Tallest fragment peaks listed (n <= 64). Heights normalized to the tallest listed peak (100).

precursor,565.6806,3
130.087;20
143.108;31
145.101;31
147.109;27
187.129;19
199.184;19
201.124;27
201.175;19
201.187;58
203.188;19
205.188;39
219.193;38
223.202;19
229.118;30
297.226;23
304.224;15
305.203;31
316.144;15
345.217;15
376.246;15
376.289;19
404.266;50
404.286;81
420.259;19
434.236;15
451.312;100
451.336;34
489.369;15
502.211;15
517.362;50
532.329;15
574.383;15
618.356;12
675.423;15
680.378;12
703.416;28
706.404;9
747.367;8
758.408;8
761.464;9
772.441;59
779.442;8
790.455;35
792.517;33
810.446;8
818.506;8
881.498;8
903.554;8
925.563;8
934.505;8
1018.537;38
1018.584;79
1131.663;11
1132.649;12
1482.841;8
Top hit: [+304.2054]-VIGESLDLIK[+304.2054] (99%)
Molecular formula: C63[13C]14H135N17[15N]2O22
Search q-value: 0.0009
Fragment annotation: 451.312 y1, 792.517 y4, 404.286 b1, 517.362 b2, 574.383 b3, 703.416 b4, 790.455 b5, 903.554 b6, 1018.584 b7, 1131.663 b8, 772.441 b5-H2O, 376.289 a1, 489.369 a2

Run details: Organism(s): Arachis hypogaea. Conditions of this sample: run type: fraction series; material: shell; extract: high-pH reversed-phase peptide fraction; itraq channels: mixed treatment conditions. Enzyme: trypsin. MS used: TripleTOF 5600.